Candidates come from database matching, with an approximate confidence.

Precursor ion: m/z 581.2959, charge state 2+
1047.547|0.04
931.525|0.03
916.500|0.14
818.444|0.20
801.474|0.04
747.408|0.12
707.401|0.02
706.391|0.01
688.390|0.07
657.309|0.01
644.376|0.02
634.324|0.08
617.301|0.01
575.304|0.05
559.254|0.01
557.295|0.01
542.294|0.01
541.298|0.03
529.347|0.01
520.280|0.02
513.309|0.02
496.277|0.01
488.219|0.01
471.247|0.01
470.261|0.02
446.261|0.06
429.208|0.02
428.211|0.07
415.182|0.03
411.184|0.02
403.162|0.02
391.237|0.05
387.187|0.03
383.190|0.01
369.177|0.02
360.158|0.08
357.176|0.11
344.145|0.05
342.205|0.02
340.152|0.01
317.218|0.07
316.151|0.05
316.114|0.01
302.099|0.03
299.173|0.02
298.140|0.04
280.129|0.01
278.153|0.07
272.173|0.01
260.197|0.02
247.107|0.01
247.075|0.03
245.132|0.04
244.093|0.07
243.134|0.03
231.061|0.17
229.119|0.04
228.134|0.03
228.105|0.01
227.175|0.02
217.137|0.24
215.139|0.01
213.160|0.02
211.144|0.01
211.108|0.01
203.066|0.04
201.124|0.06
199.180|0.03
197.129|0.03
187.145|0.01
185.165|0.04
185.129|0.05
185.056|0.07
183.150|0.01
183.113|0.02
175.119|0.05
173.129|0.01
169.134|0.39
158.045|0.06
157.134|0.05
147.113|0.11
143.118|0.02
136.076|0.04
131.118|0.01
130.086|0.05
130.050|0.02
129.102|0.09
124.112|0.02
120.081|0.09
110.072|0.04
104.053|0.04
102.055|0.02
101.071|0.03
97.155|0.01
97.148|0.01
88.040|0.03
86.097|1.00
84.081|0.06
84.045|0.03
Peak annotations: y1 (147.113) | y2 (278.153) | y3 (391.237) | y4 (520.280) | y5 (634.324) | y6 (747.408) | y7 (818.444) | y8 (931.525) | b2 (231.061) | b3 (344.145) | b4 (415.182) | y1-H2O (129.102) | y1-NH3 (130.086) | y5-NH3 (617.301) | a1 (88.040) | a2 (203.066) | a3 (316.151) | a4 (387.187) | int IA-CO (157.134) | int IA (185.129) | int DI-CO (201.124) | int EL-CO (215.139) | int LM-CO (217.137) | int IN (228.134) | int DI (229.119) | int EL (243.134) | int NE (244.093) | int LM (245.132) | int AIN (299.173) | int INE (357.176) | int AINE (428.211) | int INEL (470.261) | int NELM (488.219) | immonium E-H2O (84.045) | immonium K-NH3 (84.081) | immonium L/I (86.097) | immonium E (102.055) | immonium M (104.053)
Interpretation: N[Deamidated]DIAINELMK (0.95)
Formula: C49H84N12O18S; Theoretical neutral mass: 1160.5747 Da; Mass error: +2.2 ppm; Matched intensity: 61%; Bonds covered: 8 of 9; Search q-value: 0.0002; Taxon: Mus musculus; Precursor neutral mass: 1160.577 Da; Stretches of unproven order: N1-D2

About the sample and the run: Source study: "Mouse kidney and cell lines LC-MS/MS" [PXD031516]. Material from Mus musculus was analysed. Sample details: genotype: wild type. Digested with trypsin. Fragmented by HCD.